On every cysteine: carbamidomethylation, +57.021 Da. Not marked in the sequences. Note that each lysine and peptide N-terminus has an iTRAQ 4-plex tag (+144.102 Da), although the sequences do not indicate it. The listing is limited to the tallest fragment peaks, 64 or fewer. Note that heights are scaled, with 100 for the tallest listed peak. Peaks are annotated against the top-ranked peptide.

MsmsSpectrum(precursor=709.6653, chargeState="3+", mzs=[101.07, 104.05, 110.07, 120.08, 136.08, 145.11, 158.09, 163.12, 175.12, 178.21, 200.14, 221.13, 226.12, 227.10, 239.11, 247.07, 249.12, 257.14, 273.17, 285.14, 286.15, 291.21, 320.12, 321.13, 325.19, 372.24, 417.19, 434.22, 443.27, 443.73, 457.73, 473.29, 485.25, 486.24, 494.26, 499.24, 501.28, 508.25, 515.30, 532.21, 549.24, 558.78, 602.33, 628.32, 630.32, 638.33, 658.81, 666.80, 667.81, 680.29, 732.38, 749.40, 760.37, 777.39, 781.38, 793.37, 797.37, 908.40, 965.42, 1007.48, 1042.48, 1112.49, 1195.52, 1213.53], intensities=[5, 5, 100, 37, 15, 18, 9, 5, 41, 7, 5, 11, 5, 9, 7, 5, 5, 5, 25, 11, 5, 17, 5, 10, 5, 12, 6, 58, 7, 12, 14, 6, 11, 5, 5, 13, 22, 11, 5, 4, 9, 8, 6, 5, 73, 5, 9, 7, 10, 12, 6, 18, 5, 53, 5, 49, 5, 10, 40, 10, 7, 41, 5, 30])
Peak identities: 110.07 (H immonium), 630.32 (b(4)), 434.22 (y(3)), 777.39 (b(5)), 793.37 (y(6)), 175.12 (y(1)), 1112.49 (y(9)), 965.42 (y(8)), 120.08 (F immonium), 1213.53 (y(10)), 273.17 (b(1)), 501.28 (b(3)), 749.40 (a(5)), 145.11 (whole tag), 457.73 (b(6)(2+)), 499.24 (b(7)-H2O(2+)), 680.29 (y(5)), 372.24 (b(2)), 508.25 (b(7)(2+)), 221.13 (internal-TF-CO), 285.14 (internal-FH), 908.40 (y(7)), 667.81 (b(10)(2+)), 549.24 (y(4)), 658.81 (b(10)-H2O(2+)), 158.09 (y(1)-NH3), 666.80 (y(11)-H2O(2+)), 239.11 (internal-HT), 417.19 (y(3)-NH3), 602.33 (a(4)), 473.29 (a(3)), 104.05 (M immonium), 320.12 (internal-FGD), 286.15 (y(2)-NH3), 760.37 (b(5)-NH3), 247.07 (internal-MD), 101.07 (Q immonium), 1195.52 (y(10)-H2O), 257.14 (internal-FH-CO), 249.12 (internal-TF), 532.21 (y(4)-NH3)
Suggested sequence: QVEEFHTFGDLMDMQR
Estimated confidence: 99%
Calculated mass: 2125.9683 Da | Precursor mass error: +2.7 ppm | Explained intensity: 83% | Bond coverage: 14 of 15 | Protein: Dynein axonemal heavy chain 7 (Dnah7c, A0A087WR13) | Position in protein: 702-717 | Order taken from the database: M14-Q15

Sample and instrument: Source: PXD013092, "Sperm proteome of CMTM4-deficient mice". The sample was prepared from Mus musculus. The sample: material: sperm; itraq mix: Cmtm4 knockout and wild type. Digestion: trypsin. MS used: Q Exactive.